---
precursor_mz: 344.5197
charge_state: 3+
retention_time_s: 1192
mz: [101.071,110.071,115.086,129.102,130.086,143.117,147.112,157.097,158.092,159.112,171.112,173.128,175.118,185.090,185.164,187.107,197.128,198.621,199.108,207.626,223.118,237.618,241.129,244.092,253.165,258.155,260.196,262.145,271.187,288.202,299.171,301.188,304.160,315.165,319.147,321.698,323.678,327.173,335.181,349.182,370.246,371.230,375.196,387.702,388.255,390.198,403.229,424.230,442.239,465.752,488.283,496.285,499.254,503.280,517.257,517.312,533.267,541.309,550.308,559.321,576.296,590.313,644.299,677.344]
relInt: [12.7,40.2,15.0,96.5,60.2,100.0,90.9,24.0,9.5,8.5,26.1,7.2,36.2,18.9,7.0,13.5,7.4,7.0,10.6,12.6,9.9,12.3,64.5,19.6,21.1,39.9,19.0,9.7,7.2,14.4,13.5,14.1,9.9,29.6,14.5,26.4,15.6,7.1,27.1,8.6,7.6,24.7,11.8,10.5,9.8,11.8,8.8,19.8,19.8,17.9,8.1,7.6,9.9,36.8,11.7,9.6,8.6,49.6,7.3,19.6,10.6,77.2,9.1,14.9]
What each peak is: 101.071 -> imm(Q) | 129.102 -> y(1)-H2O | 130.086 -> y(1)-NH3 | 147.112 -> y(1) | 241.129 -> b(2)-NH3 | 258.155 -> b(2) | 260.196 -> y(2) | 370.246 -> y(3)-H2O | 371.230 -> y(3)-NH3 | 387.702 -> y(7) 2+ | 388.255 -> y(3) | 424.230 -> b(4)-H2O | 442.239 -> b(4) | 465.752 -> y(8) 2+ | 503.280 -> y(4) | 590.313 -> y(5) | 644.299 -> b(6) | 677.344 -> y(6)
Proposed peptide: TRPSSDQLK, very strong, 99%
Modified residues: none; Chemical formula: C42H74N14O16; Monoisotopic mass: 1030.5407 Da; Mass error: -3.3 ppm; Protein: Spartin (SPART, Q8N0X7); Residues: 354-362; Measured neutral mass: 1030.537 Da; Order not shown by the fragments: none

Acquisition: The material is from Homo sapiens. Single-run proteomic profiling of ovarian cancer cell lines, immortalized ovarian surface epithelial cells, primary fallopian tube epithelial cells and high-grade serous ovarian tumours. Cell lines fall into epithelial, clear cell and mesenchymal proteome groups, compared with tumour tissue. Conditions of this sample: material: cell line; strain: 59M. The digestion used trypsin. Which fragmentation method? HCD.